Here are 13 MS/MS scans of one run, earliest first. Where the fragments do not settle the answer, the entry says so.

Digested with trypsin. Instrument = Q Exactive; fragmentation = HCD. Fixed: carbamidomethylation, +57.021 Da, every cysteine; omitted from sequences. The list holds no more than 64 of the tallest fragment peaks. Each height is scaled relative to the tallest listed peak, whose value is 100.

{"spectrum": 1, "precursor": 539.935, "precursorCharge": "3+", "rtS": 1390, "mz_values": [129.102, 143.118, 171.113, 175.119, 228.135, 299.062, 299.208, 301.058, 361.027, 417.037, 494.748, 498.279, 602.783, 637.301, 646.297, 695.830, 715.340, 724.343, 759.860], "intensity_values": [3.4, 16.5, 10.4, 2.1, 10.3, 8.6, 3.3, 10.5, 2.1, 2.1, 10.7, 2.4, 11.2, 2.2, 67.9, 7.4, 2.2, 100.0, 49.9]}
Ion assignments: 175.119: y1 +R, 494.748: y9^2, 602.783: y11^2 +SE, 646.297: y12^2 +S, 695.830: y13^2 +V, 724.343: y14^2 +G, 759.860: y15^2 +A, 171.113: b2 +VA, 228.135: b3 +G, 498.279: y4-NH3, 715.340: y14-H2O^2, 143.118: a2
Sequence: VAGVSSESEGAEPSRR
P(correct): 0.90
Bond coverage: 7 of 15

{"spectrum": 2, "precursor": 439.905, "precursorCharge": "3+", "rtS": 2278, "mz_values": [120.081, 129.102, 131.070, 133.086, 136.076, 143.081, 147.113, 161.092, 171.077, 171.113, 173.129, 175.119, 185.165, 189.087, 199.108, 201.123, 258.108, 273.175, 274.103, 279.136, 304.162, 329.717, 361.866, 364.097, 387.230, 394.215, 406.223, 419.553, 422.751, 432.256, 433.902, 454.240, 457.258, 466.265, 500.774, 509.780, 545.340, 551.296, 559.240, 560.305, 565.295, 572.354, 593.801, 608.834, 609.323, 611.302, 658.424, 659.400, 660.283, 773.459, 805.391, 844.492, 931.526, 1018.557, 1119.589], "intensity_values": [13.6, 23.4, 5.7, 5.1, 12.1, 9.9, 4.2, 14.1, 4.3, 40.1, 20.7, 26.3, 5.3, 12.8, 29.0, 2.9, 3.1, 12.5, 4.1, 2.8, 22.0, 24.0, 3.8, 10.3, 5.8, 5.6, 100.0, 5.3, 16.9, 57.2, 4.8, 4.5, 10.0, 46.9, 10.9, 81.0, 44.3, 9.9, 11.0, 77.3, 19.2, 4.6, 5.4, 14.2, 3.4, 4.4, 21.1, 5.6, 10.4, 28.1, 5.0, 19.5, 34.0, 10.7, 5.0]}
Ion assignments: 175.119: y1 +R, 304.162: y2 +E, 432.256: y3 +K, 545.340: y4 +L, 273.175: y4^2, 658.424: y5 +L, 329.717: y5^2, 773.459: y6 +D, 387.230: y6^2, 844.492: y7 +A, 422.751: y7^2, 931.526: y8 +S, 466.265: y8^2, 1018.557: y9 +S, 509.780: y9^2, 1119.589: y10 +T, 560.305: y10^2, 608.834: y11^2 +P, 406.223: y11^3, 199.108: b2 +TP, 660.283: b7, 457.258: y8-H2O^2, 500.774: y9-H2O^2, 551.296: y10-H2O^2, 171.113: a2, 433.902: p-H2O^3, 161.092: TS-CO internal, 171.077: TS-H2O internal, 189.087: TS internal, 274.103: SAD internal, 559.240: PTSSAD internal
Sequence: TPTSSADLLKER
P(correct): 0.99
Bond coverage: 11 of 11

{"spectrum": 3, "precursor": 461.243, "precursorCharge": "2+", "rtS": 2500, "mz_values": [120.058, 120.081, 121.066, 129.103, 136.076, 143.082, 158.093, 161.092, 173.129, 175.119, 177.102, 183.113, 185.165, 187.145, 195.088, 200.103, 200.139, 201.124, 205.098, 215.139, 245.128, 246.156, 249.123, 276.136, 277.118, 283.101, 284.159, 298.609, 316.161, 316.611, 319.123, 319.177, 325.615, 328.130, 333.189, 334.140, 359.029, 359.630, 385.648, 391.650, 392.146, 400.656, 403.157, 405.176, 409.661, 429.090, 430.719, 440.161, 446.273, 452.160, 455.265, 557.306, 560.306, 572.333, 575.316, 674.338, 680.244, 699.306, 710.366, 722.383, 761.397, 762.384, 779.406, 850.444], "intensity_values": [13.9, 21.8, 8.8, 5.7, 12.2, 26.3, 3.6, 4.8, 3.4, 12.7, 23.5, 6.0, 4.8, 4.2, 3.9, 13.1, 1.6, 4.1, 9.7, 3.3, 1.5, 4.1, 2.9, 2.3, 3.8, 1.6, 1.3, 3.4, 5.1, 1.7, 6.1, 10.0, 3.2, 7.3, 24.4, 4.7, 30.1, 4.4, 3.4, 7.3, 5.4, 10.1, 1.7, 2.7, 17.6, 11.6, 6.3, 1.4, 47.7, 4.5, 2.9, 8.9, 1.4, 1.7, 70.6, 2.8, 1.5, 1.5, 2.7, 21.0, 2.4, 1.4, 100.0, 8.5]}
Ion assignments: 175.119: y1 +R, 246.156: y2 +A, 333.189: y3 +S, 446.273: y4 +I, 575.316: y5 +E, 722.383: y6 +F, 779.406: y7 +G, 850.444: y8 +A, 143.082: b2 +AA, 200.103: b3 +G, 158.093: y1-NH3, 316.161: y3-NH3, 557.306: y5-H2O, 761.397: y7-H2O, 762.384: y7-NH3, 173.129: IS-CO internal, 177.102: GF-CO internal, 183.113: IS-H2O internal, 201.124: IS internal, 205.098: GF internal, 249.123: FE-CO internal, 276.136: AGF internal, 277.118: FE internal, 334.140: GFE internal, 405.176: AGFE internal, 120.081: imm(F)
Sequence: AAGFEISAR
P(correct): 0.99
Bond coverage: 8 of 8

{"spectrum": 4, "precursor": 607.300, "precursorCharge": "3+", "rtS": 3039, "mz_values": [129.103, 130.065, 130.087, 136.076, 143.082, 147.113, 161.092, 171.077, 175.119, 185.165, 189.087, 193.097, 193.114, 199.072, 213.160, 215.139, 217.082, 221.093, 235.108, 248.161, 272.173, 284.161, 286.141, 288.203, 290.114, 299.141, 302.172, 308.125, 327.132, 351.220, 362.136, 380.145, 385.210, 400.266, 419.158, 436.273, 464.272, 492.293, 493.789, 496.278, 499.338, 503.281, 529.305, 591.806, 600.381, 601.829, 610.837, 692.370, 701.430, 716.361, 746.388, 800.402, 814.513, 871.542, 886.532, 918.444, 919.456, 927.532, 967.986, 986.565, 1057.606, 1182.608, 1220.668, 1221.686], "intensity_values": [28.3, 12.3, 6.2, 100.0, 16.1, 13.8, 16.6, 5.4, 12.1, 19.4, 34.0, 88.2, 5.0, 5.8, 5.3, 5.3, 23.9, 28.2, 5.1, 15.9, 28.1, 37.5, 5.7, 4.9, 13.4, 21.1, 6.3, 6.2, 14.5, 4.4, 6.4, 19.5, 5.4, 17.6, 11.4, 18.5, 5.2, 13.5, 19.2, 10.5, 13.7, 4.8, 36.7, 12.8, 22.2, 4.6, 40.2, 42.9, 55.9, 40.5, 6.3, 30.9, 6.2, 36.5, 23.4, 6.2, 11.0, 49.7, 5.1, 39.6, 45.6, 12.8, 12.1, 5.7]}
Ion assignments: 175.119: y1 +R, 272.173: y2 +P, 400.266: y3 +K, 499.338: y4 +V, 600.381: y5 +T, 701.430: y6 +T, 351.220: y6^2, 814.513: y7 +L, 871.542: y8 +G, 436.273: y8^2, 986.565: y9 +D, 493.789: y9^2, 1057.606: y10 +A, 529.305: y10^2, 1220.668: y11 +Y, 610.837: y11^2, 692.370: y12^2 +Y, 800.402: y14^2 +SE, 221.093: b2 +GY, 308.125: b3 +S, 601.829: y11-H2O^2, 290.114: b3-H2O, 419.158: b4-H2O, 193.097: a2, 189.087: SE-CO internal, 199.072: SE-H2O internal, 215.139: LT internal, 217.082: SE internal, 235.108: YA internal, 284.161: TTV-H2O internal, 286.141: DGL internal, 299.141: YY-CO internal, 302.172: TTV internal, 327.132: YY internal, 362.136: YSE-H2O internal, 380.145: YSE internal, 136.076: imm(Y)
Sequence: GYSEYYADGLTTVKPR
P(correct): 0.99
Bond coverage: 14 of 15

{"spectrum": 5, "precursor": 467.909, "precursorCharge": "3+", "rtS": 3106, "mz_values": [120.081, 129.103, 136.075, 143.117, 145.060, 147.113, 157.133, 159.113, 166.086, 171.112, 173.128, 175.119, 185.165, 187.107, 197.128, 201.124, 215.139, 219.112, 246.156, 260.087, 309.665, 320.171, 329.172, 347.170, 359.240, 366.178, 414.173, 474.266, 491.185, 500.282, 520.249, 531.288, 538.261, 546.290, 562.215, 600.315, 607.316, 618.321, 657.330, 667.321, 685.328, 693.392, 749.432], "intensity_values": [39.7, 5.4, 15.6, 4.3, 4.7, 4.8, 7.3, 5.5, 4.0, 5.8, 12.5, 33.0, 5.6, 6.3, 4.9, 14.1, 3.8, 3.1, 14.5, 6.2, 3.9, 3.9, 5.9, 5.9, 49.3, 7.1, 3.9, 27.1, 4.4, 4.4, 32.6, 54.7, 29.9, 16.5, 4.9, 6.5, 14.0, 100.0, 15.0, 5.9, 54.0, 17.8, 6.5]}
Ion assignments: 175.119: y1 +R, 246.156: y2 +A, 359.240: y3 +I, 474.266: y4 +D, 531.288: y5 +G, 618.321: y6 +S, 309.665: y6^2, 366.178: b3 +DLH, 538.261: b5 +TA, 685.328: b6 +F, 600.315: y6-H2O, 520.249: b5-H2O, 667.321: b6-H2O, 201.124: a2, 145.060: SG internal, 159.113: VS-CO internal, 187.107: VS internal, 219.112: AF internal, 260.087: SGD internal, 120.081: imm(F)
Sequence: DLHTAFVSGDIAR
P(correct): 0.99
Bond coverage: 9 of 12

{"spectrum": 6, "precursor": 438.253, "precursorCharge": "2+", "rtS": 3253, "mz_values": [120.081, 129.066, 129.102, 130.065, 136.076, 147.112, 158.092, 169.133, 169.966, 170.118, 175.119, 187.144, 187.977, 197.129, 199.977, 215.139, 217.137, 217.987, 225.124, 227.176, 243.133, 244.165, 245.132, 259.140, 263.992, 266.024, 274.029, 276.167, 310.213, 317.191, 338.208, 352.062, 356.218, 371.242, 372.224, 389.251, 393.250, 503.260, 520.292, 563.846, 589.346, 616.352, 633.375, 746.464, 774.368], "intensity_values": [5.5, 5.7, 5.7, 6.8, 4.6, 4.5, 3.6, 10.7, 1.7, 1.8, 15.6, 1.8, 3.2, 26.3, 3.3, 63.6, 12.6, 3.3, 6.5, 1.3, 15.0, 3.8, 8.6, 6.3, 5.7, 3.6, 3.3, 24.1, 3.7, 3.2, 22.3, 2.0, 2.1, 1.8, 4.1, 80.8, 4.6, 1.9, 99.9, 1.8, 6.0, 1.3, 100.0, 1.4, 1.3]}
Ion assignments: 175.119: y1 +R, 276.167: y2 +T, 389.251: y3 +L, 520.292: y4 +M, 633.375: y5 +L, 317.191: y5^2, 746.464: y6 +I, 243.133: b2 +EI, 356.218: b3 +L, 158.092: y1-NH3, 259.140: y2-NH3, 371.242: y3-H2O, 372.224: y3-NH3, 503.260: y4-NH3, 616.352: y5-NH3, 225.124: b2-H2O, 338.208: b3-H2O, 215.139: a2, 217.137: LM-CO internal, 227.176: IL internal, 245.132: LM internal
Sequence: EILMLTR
P(correct): 0.99
Bond coverage: 6 of 6

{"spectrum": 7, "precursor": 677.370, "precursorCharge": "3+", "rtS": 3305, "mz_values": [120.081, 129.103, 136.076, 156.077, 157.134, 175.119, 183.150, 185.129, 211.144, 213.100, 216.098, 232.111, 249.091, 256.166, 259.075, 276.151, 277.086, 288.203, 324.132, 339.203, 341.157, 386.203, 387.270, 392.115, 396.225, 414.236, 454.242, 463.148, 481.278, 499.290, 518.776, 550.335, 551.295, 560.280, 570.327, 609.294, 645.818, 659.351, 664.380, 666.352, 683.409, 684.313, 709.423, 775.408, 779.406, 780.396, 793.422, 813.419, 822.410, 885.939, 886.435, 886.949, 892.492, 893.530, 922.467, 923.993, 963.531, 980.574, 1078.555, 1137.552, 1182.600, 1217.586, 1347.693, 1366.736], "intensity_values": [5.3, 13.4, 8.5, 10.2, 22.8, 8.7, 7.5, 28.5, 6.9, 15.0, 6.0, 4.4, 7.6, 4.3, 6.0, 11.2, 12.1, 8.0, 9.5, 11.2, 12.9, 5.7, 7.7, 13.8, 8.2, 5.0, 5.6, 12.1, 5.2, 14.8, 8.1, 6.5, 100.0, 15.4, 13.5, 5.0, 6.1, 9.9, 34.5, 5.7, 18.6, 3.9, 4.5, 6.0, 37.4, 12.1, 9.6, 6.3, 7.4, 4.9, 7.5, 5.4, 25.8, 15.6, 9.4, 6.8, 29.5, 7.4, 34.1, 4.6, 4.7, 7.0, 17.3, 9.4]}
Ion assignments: 175.119: y1 +R, 551.295: y5, 276.151: y5^2, 664.380: y6 +I, 793.422: y7 +E, 185.129: b2 +AL, 1366.736: b13, 775.408: y7-H2O, 157.134: a2, 120.081: imm(F)
Sequence: ALVQALNLDDLAEIFTAGR
P(correct): 0.80
Likely co-fragmented peptide: M[Oxidation]EDALDNYVIR, 2+, precursor 677.82. Ions: 277.086: b2, 288.203: y2, 387.270: y3, 392.115: b3, 463.148: b4, 550.335: y4, 779.406: y6, 892.492: y7, 963.531: y8, 1078.555: y9

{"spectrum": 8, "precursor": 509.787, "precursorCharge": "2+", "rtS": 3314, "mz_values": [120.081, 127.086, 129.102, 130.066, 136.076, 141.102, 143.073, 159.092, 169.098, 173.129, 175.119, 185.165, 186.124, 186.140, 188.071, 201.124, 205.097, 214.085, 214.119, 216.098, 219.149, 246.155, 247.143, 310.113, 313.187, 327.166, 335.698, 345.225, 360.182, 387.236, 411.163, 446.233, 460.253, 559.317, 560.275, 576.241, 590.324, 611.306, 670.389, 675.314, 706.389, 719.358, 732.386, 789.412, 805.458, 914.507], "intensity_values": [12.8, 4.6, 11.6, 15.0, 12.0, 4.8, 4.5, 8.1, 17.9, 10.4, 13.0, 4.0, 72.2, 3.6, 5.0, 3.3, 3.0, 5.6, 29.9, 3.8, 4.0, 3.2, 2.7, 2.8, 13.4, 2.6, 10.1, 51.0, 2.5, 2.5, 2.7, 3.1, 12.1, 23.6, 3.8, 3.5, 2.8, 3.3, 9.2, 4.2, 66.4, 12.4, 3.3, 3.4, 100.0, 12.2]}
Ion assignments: 175.119: y1 +R, 345.225: y3 +GI, 706.389: y6 +FVD, 805.458: y7 +V, 214.119: b2 +NV, 313.187: b3 +V, 460.253: b4 +F, 186.124: a2, 219.149: VF-CO internal, 247.143: VF internal, 120.081: imm(F)
Sequence: NVVFVDGIR
P(correct): 0.99
Bond coverage: 5 of 8

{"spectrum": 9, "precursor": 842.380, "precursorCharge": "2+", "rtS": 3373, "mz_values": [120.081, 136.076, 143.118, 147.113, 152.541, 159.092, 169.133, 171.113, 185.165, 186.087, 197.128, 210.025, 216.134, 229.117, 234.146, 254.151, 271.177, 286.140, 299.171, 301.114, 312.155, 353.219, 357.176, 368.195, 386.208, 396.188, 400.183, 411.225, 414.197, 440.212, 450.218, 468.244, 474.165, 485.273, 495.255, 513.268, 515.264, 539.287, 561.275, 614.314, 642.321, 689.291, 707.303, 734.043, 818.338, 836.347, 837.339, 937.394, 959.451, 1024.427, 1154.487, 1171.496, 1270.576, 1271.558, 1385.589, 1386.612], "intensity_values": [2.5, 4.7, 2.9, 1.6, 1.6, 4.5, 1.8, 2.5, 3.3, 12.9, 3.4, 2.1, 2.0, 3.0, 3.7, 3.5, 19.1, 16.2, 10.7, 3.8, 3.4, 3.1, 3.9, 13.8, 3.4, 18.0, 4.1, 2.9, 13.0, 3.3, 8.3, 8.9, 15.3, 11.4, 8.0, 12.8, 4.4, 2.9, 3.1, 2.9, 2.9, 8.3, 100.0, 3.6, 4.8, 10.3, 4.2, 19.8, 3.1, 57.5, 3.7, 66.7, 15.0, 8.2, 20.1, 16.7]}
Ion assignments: 147.113: y1 +K, 234.146: y2 +S, 450.218: y4 +TD, 707.303: y6 +PC, 836.347: y7 +E, 937.394: y8 +T, 1024.427: y9 +S, 1171.496: y10 +F, 1270.576: y11 +V, 1385.589: y12 +D, 186.087: b3 +GAG, 299.171: b4 +L, 414.197: b5 +D, 513.268: b6 +V, 216.134: y2-H2O, 689.291: y6-H2O, 818.338: y7-H2O, 396.188: b5-H2O, 495.255: b6-H2O, 642.321: b7-H2O, 959.451: b10-H2O, 271.177: a4, 485.273: a6, 143.118: GL-CO internal, 171.113: GL internal, 229.117: LD internal, 286.140: GLD internal, 357.176: AGLD internal, 474.165: PCTD internal, 120.081: imm(F)
Sequence: GAGLDVFSTEPCTDSK
P(correct): 0.99
Bond coverage: 11 of 15

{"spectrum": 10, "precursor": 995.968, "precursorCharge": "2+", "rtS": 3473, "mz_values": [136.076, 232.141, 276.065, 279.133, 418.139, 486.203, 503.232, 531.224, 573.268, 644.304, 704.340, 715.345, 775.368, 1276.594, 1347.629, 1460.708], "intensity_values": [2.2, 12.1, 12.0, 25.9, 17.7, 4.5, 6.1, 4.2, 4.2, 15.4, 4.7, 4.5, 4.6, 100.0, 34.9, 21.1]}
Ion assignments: 232.141: y2 +GR, 775.368: y8, 1276.594: y12, 1347.629: y13 +A, 1460.708: y14 +L, 418.139: b4, 531.224: b5 +I, 644.304: b6 +L, 715.345: b7 +A, 503.232: a5, 276.065: CD internal, 573.268: PQFEA internal
Sequence: AACDILAPQFEASNGVDGR
P(correct): 0.90
Bond coverage: 6 of 18

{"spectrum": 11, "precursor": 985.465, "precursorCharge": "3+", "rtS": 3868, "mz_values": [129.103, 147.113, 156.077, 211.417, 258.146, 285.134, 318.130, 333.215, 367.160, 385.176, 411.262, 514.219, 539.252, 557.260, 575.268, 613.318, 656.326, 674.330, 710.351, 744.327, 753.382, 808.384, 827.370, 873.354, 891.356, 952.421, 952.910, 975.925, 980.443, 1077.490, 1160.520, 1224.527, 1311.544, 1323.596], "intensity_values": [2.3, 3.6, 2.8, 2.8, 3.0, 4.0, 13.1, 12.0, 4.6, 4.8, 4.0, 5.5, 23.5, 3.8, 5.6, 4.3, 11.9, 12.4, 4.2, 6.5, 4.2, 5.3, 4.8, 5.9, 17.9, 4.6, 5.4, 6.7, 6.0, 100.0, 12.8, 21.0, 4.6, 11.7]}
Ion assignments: 147.113: y1 +K, 333.215: y3 +SV, 808.384: y7, 980.443: y9 +GD, 1077.490: y10 +P, 539.252: y10^2, 1224.527: y11 +M[Oxidation], 1323.596: y12 +V, 318.130: b3 +TTD, 575.268: b6 +VTG, 129.103: y1-H2O, 557.260: b6-H2O, 656.326: b7-H2O, 258.146: VTG internal, 411.262: VTLP internal, 514.219: PEGTE internal
Sequence: TTDVTGVVTLPEGTEMVM[Oxidation]PGDNTEMSVK
P(correct): 0.90
Bond coverage: 9 of 27

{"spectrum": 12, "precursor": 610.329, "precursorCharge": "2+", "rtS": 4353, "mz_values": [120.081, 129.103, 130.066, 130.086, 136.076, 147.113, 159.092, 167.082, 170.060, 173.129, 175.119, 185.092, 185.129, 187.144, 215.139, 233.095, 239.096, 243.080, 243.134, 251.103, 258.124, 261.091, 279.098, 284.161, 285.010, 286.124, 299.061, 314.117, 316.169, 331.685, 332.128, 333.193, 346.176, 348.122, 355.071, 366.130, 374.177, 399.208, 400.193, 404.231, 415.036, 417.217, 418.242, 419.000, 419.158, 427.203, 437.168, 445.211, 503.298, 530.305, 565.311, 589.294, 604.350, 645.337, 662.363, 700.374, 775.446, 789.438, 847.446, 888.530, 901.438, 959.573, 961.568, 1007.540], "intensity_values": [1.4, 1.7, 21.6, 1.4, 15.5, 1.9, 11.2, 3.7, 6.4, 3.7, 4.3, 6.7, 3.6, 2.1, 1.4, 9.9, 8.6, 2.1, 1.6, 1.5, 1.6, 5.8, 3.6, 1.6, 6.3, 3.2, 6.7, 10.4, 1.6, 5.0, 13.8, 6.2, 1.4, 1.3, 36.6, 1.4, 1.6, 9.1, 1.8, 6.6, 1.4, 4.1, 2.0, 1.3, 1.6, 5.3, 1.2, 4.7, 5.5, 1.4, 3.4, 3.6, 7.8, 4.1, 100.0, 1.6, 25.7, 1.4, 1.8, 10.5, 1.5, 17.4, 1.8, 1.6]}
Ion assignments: 175.119: y1 +R, 418.242: y4 +TAA, 565.311: y5 +F, 662.363: y6 +P, 331.685: y6^2, 775.446: y7 +L, 888.530: y8 +L, 959.573: y9 +A, 261.091: b2 +EM, 332.128: b3 +A, 445.211: b4 +L, 645.337: y6-NH3, 243.080: b2-H2O, 314.117: b3-H2O, 427.203: b4-H2O, 233.095: a2, 417.217: a4, 185.129: AL internal, 316.169: MAL internal, 346.176: PFT internal, 120.081: imm(F)
Sequence: EMALLPFTAAR
P(correct): 0.99
Bond coverage: 7 of 10

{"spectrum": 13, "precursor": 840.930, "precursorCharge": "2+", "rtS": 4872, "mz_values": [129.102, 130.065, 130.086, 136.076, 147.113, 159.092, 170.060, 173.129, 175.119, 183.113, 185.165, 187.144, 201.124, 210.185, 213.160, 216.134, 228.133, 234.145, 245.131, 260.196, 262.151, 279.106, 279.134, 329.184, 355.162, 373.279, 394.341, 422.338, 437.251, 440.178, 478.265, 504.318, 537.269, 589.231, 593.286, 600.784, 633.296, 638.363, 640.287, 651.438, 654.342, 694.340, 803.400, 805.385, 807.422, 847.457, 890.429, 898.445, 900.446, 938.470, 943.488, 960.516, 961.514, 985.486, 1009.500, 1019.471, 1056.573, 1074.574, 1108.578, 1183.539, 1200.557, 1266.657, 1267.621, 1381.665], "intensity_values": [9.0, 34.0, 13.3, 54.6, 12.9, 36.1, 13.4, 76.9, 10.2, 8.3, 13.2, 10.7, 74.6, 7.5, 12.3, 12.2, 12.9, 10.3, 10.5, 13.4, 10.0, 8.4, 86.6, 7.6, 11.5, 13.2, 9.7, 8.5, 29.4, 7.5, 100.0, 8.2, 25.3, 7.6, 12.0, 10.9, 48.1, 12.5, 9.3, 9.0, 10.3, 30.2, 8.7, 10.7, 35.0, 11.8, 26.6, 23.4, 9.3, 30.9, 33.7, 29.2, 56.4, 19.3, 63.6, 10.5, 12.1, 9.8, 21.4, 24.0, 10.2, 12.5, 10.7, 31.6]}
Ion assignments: 147.113: y1 +K, 234.145: y2 +S, 478.265: y4 +PF, 593.286: y5 +D, 694.340: y6 +T, 807.422: y7 +L, 938.470: y8 +M, 1009.500: y9 +A, 1108.578: y10 +V, 1381.665: y13 +DGT, 201.124: b2 +SL, 129.102: y1-H2O, 130.086: y1-NH3, 216.134: y2-H2O, 183.113: b2-H2O, 654.342: b7-H2O, 173.129: a2, 329.184: GTVA internal
Sequence: SLVDGTVAMLTDPFSK
P(correct): 0.99
Bond coverage: 11 of 15